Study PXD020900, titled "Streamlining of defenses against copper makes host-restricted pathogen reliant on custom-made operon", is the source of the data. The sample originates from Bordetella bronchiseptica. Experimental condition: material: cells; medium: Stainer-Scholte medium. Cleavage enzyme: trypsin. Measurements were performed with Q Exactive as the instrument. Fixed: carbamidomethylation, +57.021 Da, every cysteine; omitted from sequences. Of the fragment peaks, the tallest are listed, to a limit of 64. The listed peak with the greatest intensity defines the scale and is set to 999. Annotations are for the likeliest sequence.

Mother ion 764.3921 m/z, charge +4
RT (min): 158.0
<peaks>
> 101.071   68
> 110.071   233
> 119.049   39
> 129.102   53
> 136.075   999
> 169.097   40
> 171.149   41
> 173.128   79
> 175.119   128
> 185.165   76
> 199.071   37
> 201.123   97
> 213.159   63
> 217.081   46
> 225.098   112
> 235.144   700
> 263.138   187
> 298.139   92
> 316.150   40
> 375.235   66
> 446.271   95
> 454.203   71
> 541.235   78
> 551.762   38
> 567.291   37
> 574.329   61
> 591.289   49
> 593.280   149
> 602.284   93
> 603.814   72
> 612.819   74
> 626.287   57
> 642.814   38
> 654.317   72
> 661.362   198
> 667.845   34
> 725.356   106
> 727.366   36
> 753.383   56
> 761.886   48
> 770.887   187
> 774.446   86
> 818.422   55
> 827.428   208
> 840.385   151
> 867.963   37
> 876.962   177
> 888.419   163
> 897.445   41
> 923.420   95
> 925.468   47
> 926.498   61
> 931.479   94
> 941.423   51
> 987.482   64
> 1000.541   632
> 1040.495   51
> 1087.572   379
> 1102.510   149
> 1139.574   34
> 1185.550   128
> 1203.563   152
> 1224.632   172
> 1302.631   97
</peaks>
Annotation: 175.119 -> y(1) +R | 375.235 -> y(3) +SI | 446.271 -> y(4) +A | 574.329 -> y(5) +Q | 661.362 -> y(6) +S | 774.446 -> y(7) +I | 1000.541 -> y(9) +PE | 1087.572 -> y(10) +S | 1224.632 -> y(11) +H | 612.819 -> y(11)++ | 727.366 -> y(13)++ +TQ | 770.887 -> y(14)++ +S | 827.428 -> y(15)++ +L | 876.962 -> y(16)++ +V | 926.498 -> y(17)++ +V | 931.479 -> y(26)+++ | 263.138 -> b(2) +YV | 591.289 -> b(5) +DGR | 888.419 -> b(8) +PAE | 987.482 -> b(9) +V | 1102.510 -> b(10) +D | 551.762 -> b(10)++ | 1203.563 -> b(11) +T | 602.284 -> b(11)++ | 1302.631 -> b(12) +V | 603.814 -> y(11)-H2O++ | 667.845 -> y(12)-H2O++ | 761.886 -> y(14)-H2O++ | 818.422 -> y(15)-H2O++ | 867.963 -> y(16)-H2O++ | 1139.574 -> y(21)-H2O++ | 1185.550 -> b(11)-H2O | 593.280 -> b(11)-H2O++ | 642.814 -> b(12)-H2O++ | 235.144 -> a(2) | 169.097 -> int(PA) | 173.128 -> int(TV-CO) | 185.165 -> int(VL-CO) | 199.071 -> int(DT-H2O) | 201.123 -> int(TV) | 213.159 -> int(VL) | 217.081 -> int(DT) | 225.098 -> int(HS) | 298.139 -> int(PAE) | 316.150 -> int(VDT) | 454.203 -> int(STQH) | 101.071 -> immonium Q | 110.071 -> immonium H | 136.075 -> immonium Y
Proposed sequence: YVDGRPAEVDTVVLSTQHSPEISQASIR (99%)
Modifications: none; Chemical formula: C131H212N38O46; Precursor error: -0.8 ppm; Explained intensity: 88%; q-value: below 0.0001; Protein match: S-adenosylmethionine synthase (metK, Q7WQX8); Protein positions: 177-204; Taxon: Bordetella bronchiseptica